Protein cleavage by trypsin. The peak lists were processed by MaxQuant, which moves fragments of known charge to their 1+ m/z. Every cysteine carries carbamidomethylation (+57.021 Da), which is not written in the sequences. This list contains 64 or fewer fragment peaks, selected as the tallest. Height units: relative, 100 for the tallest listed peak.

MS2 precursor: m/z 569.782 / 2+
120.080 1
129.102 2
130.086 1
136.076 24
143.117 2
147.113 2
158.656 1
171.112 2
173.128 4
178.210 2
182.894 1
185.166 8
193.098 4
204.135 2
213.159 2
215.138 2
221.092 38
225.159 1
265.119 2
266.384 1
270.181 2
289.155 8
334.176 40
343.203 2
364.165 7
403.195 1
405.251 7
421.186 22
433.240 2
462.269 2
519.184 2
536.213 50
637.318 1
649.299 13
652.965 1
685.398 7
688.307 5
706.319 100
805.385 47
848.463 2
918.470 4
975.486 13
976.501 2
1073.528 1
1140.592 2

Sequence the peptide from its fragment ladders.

Precursor (2+) at m/z 569.782: neutral mass 1137.549 Da.

In the y series, reading runs from the C-terminus and begins at water plus a proton (19.018):
y1 147.113: +128.095 = K
y2 204.135: +57.022 = G
y3 364.165: +160.030 = C(+57.02)
y4 421.186: +57.021 = G
y5 536.213: +115.027 = a mass that would fit D
y6 649.299: +113.086 = L/I
y7 706.319: +57.020 = G
y8 805.385: +99.066 = V
y9 918.470: +113.085 = L/I
y10 975.486: +57.016 = G
Delta (MH+ - last y): 163.07 = Y

b ions: N-terminus first, starting mass one proton (1.007):
b2 221.092: +220.085 = a gap that may be G + Y (this step gives no order)
b3 334.176: +113.084 = L/I
b4 433.240: +99.064 = V

What the steps support is YGLVGL[gap 115.027]GCGK; they leave the rest open. I and L are not distinguished.

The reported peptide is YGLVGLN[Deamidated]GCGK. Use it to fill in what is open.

Gap 115.027 -> N[Deamidated] (115.027)
Whole peptide: calculated 1137.549 Da, measured 1137.549.

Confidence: 0.99
Peak assignments:
706.319: y7
536.213: y5
805.385: y8
334.176: b3
221.092: b2
136.076: Imm-Y
421.186: y4
975.486: y10
649.299: y6
185.166: LV-CO internal
405.251: a4
364.165: y3
918.470: y9
193.098: a2
129.102: y1-H2O
213.159: LV internal
270.181: GLV internal
204.135: y2
147.113: y1
433.240: b4
143.117: GL-CO internal
171.112: GL internal
519.184: y5-NH3
403.195: y8^2+
130.086: y1-NH3